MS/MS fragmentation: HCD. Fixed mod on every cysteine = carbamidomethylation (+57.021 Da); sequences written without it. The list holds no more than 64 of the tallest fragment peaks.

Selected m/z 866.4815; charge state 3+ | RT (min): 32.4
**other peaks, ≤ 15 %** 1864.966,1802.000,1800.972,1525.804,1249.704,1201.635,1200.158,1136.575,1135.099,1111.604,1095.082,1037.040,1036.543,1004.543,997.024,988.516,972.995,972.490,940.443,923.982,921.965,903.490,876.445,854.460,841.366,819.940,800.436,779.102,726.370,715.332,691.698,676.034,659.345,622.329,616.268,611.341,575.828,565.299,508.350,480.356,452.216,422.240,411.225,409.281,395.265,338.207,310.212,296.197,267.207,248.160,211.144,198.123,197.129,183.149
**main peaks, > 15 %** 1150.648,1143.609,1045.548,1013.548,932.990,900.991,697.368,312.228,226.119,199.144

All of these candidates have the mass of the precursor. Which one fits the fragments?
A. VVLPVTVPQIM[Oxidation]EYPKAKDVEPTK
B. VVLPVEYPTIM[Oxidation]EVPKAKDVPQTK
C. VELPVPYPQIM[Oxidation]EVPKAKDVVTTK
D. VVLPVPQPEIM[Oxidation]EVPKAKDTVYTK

Best fit: D

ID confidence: 99%
Ions assigned:
y2: 248.160
y3: 411.225
y5: 611.341
y6: 726.370
y7: 854.460
y10: 1150.648
y10(2+): 575.828
y13: 1525.804
y14(2+): 819.940
y16: 1864.966
y16(2+): 932.990
y17(2+): 997.024
y18(2+): 1045.548
y19(2+): 1095.082
y20(2+): 1143.609
y21(2+): 1200.158
y21(3+): 800.436
b2: 199.144
b3: 312.228
b4: 409.281
b5: 508.350
y16-CH4SO: 1800.972
y16-CH4SO(2+): 900.991
y16-H2O(2+): 923.982
y17-NH3(2+): 988.516
y18-CH4SO(2+): 1013.548
y18-H2O(2+): 1036.543
y18-NH3(2+): 1037.040
y20-CH4SO(2+): 1111.604
y20-NH3(2+): 1135.099
a5: 480.356
int(LP-CO): 183.149
int(PV): 197.129
int(PQ-CO): 198.123
int(LP): 211.144
int(PQ): 226.119
int(VLP): 310.212
int(PVPQ): 422.240
int(PQPE): 452.216
int(PQPEI): 565.299
int(PEIM[Oxidation]E): 616.268
int(PEIM[Oxidation]EV): 715.332